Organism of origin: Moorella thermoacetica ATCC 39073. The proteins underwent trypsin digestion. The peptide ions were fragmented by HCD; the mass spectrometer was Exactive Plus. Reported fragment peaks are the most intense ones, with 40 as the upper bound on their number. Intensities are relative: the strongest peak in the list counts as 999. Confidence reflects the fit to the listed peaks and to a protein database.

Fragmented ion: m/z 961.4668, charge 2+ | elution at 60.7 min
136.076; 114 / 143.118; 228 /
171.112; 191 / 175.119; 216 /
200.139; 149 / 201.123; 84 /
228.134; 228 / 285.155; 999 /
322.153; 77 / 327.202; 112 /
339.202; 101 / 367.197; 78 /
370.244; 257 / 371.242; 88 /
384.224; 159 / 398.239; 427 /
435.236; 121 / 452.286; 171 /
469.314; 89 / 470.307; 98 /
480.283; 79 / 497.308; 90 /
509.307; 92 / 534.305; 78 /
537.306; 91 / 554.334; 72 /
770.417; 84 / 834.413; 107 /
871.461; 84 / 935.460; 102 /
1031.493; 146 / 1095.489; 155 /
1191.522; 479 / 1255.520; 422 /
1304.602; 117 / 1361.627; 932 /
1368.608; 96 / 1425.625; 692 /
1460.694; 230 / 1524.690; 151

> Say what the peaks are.
175.119 y1 +R
322.153 y2 +M[Oxidation]
435.236 y3 +L
534.305 y4 +V
834.413 y7 +GNE
935.460 y8 +T
1095.489 y9 +C[Carbamidomethyl]
1255.520 y10 +C[Carbamidomethyl]
1368.608 y11 +I
1425.625 y12 +G
1524.690 y13 +V
171.112 b2 +GI
285.155 b3 +N
398.239 b4 +L
497.308 b5 +V
371.242 y3-CH4SO
470.307 y4-CH4SO
770.417 y7-CH4SO
871.461 y8-CH4SO
1031.493 y9-CH4SO
1191.522 y10-CH4SO
1304.602 y11-CH4SO
1361.627 y12-CH4SO
1460.694 y13-CH4SO
480.283 b5-NH3
537.306 b6-NH3
143.118 a2
370.244 a4
469.314 a5
200.139 int(IN-CO)
228.134 int(IN)
327.202 int(NLV)
384.224 int(NLVG)

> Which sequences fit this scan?
GINLVGIC[Carbamidomethyl]C[Carbamidomethyl]TGNEVLM[Oxidation]R
Confidence: firm, 99%
Also possible: none close

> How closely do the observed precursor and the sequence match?
m/z calculated: 961.4683. Resulting error: -1.5 ppm.

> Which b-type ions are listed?
b2, b3, b4 and b5.